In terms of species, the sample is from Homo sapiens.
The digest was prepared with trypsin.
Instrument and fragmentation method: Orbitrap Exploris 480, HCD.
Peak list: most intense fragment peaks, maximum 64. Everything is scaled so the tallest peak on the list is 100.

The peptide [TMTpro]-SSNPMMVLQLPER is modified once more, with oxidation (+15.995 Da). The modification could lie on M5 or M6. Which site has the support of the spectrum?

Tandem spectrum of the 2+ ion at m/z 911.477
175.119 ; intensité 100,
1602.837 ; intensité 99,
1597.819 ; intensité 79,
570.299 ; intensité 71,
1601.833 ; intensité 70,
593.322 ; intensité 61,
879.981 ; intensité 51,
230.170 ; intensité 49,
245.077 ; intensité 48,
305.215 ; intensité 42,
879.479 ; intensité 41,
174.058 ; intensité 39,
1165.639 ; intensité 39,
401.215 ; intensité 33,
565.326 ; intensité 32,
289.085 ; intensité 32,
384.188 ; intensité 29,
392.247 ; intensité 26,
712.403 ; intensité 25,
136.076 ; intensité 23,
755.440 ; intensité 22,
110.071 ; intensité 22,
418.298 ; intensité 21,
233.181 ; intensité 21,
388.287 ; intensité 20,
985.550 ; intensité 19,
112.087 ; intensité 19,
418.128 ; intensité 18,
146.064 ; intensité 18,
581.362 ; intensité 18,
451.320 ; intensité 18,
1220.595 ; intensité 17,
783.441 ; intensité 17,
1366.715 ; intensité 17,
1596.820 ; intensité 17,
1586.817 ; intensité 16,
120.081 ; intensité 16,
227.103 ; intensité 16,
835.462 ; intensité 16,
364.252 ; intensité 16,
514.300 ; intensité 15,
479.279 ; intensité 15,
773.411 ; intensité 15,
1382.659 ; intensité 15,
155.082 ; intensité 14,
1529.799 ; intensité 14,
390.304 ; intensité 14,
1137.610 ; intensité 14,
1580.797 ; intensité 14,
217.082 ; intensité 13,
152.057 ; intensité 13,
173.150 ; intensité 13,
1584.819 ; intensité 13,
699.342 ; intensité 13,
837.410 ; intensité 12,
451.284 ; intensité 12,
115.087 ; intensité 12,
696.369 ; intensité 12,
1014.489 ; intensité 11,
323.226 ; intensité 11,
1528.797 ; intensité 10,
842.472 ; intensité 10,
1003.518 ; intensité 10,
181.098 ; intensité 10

The assignment to M5 agrees with b5 at 837.410 and y8 at 985.550, while the assignment to M6 does not. M5 bears the modification, and the peptide is [TMTpro]-SSNPM[Oxidation]MVLQLPER.

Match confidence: very strong
Peak identities: y1 (175.12); b3 (593.32); prec-CH4SO^2 iso1 (879.98); tag ion (305.22); prec-CH4SO^2 (879.48); y10-CH4SO (1165.64); y3 (401.22); a3 (565.33); y3-NH3 (384.19); b1 (392.25); y6 (755.44); y8 (985.55); R-NH3 immonium (112.09); y12-CH4SO (1366.72); a1 (364.25); y4 (514.30); b2 (479.28); b5-CH4SO (773.41); b5 (837.41); a2 (451.28); b7-CH4SO (1003.52)